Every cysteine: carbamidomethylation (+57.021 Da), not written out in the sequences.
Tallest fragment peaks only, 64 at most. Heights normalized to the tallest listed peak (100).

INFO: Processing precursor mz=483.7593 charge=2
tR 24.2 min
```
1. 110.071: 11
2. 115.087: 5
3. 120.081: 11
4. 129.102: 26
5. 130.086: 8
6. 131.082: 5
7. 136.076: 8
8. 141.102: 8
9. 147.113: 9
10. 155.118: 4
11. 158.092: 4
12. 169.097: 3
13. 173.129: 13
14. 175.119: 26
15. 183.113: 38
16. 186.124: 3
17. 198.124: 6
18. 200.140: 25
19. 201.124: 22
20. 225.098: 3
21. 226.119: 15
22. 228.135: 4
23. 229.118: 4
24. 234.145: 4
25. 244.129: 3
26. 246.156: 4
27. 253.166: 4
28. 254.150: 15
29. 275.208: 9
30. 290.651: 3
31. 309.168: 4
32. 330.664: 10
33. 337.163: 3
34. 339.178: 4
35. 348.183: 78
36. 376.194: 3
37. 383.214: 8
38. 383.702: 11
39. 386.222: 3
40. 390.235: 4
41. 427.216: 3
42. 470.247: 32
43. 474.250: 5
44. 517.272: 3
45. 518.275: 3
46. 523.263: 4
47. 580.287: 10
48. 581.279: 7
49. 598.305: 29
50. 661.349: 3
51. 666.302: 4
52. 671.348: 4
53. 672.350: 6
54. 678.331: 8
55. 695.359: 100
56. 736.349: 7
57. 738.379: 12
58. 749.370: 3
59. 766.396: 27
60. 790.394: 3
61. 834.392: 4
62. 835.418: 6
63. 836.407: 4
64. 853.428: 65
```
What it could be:
1. ISAPQSHAR, probability 99%
PTMs: none
Formula: C40H67N15O13
Precursor mass error: -0.2 ppm
Explained intensity: 71%
Source protein: Synaptojanin-1 (SYNJ1, O43426)
Residues: 1205-1213
Measured neutral mass: 965.504 Da
What each peak is: 695.359 = y6, 348.183 = y6(2+), 853.428 = y8, 183.113 = b2-H2O, 470.247 = y4, 598.305 = y5, 766.396 = y7, 175.119 = y1, 201.124 = b2, 226.119 = PQ internal, 254.150 = b3-H2O, 173.129 = a2, 110.071 = immonium H, 383.702 = y7(2+), 383.214 = y3, 678.331 = y6-NH3, 141.102 = AP-CO internal, 581.279 = y5-NH3, 835.418 = y8-H2O, 198.124 = PQ-CO internal, 836.407 = y8-NH3, 339.178 = y6-H2O(2+), 246.156 = y2, 158.092 = y1-NH3, 427.216 = y8(2+), 169.097 = AP internal, 225.098 = SH internal, 290.651 = y5-H2O(2+), 749.370 = y7-NH3

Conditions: The biological material was derived from Homo sapiens. Conditions of this sample: clinical group: histologically normal; time: adult; material: frontal cortex; extract: basic reversed-phase peptide fractionation; method: basic reversed-phase fractionation, LTQ Orbitrap Elite; fraction: 21. Precursor fragmentation: HCD.